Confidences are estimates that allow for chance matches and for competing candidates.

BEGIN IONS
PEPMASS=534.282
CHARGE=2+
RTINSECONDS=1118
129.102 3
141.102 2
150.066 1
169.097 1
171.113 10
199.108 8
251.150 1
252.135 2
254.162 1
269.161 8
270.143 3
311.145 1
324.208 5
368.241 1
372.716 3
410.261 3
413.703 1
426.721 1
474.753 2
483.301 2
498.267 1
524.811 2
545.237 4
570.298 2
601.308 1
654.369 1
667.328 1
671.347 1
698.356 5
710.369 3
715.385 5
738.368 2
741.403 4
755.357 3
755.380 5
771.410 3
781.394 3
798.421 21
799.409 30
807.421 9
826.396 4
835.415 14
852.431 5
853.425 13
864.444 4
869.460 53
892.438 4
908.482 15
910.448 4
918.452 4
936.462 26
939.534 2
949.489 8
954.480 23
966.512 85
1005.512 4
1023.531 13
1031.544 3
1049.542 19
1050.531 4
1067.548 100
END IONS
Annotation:
269.161 y2 +HL
498.267 y4 +TQ
654.369 y5 +R
741.403 y6 +S
798.421 y7 +G
869.460 y8 +A
966.512 y9 +P
199.108 b2 +TP
270.143 b3 +A
570.298 b6 +GSR
671.347 b7 +T
799.409 b8 +Q
936.462 b9 +H
251.150 y2-H2O
852.431 y8-NH3
426.721 y8-NH3^2
949.489 y9-NH3
474.753 y9-H2O^2
252.135 b3-H2O
781.394 b8-H2O
918.452 b9-H2O
171.113 a2
771.410 a8
141.102 PA-CO internal
169.097 PA internal
Candidate: TPAGSRTQHL [0.99]
Mods: none | Elemental formula: C44H74N16O15 | Monoisotopic mass: 1066.5520 Da | Explained intensity: 50% | Bonds covered: 9 of 9 | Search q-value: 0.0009 | Organism: Homo sapiens

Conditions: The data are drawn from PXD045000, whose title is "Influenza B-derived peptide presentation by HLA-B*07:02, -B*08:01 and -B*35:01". The sample under study is from Homo sapiens. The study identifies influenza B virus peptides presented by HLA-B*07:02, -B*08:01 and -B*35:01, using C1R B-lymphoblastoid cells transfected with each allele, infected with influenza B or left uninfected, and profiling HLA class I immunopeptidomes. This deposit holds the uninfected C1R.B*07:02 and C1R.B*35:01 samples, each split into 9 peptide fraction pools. The sample: strain: C1R.B*07:02; material: B-lymphoblastoid cells; genotype: transfected with HLA-B*07:02; treatment: uninfected; extract: HLA class I peptides immunopurified with W6/32 antibody; fraction: pool 6. Was there a digestion step? No, the peptides were measured without protease treatment. What were the spectra measured on? Q Exactive.